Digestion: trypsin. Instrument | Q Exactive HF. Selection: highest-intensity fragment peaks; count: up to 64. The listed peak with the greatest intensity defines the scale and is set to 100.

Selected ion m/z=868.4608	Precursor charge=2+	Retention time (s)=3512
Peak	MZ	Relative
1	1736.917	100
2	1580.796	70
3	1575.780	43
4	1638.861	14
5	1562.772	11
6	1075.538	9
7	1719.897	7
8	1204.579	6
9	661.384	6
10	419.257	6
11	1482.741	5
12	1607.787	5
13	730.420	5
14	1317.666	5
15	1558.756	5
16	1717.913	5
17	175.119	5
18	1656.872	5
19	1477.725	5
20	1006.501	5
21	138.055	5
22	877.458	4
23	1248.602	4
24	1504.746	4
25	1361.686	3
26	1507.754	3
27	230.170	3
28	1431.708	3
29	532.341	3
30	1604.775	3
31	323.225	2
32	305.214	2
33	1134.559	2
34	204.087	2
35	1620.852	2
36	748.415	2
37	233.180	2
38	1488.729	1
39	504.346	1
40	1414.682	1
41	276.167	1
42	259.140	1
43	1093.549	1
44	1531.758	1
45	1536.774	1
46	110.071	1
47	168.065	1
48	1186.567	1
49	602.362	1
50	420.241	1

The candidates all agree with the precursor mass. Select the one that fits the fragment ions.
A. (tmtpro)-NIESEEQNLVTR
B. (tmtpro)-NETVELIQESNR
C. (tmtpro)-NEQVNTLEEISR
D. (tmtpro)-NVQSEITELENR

Candidate A. Matched b and y ions: 16 for A, 5 for B, 4 for C and 3 for D.

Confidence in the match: very strong
Fragment ions:
175.119: y1
276.167: y2
602.362: y5
730.420: y6
1075.538: y9
1204.579: y10
1317.666: y11
419.257: b1
532.341: b2
661.384: b3
748.415: b4
877.458: b5
1006.501: b6
1134.559: b7
1248.602: b8
1361.686: b9
259.140: y2-NH3
1186.567: y10-H2O
504.346: a2
305.214: tag ion